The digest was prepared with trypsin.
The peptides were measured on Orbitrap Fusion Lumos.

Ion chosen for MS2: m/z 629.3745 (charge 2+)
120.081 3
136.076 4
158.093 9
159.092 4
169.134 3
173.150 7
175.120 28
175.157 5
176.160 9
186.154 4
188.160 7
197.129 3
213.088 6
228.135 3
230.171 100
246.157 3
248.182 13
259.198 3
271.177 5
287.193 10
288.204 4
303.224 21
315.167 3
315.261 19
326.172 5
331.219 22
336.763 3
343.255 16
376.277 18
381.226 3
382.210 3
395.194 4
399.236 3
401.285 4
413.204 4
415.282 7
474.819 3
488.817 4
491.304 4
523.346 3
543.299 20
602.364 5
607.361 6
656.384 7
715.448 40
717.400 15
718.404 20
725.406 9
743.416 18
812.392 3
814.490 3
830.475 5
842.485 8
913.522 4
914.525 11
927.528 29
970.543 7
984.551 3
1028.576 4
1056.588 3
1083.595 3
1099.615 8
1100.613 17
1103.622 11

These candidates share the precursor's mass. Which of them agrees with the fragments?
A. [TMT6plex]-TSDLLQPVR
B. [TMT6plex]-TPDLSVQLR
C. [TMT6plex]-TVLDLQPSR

B: [TMT6plex]-TPDLSVQLR. Tally of matched b and y ions: 4 for A, 12 for B and 3 for C.

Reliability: 0.99
Explained peaks:
175.120,y1
288.204,y2
602.364,y5
715.448,y6
830.475,y7
927.528,y8
331.219,b1
543.299,b3
656.384,b4
743.416,b5
842.485,b6
970.543,b7
158.093,y1-NH3
271.177,y2-NH3
399.236,y3-NH3
725.406,b5-H2O
303.224,a1
814.490,a6
315.167,int SVQ
326.172,int PDL
413.204,int PDLS
230.171,whole tag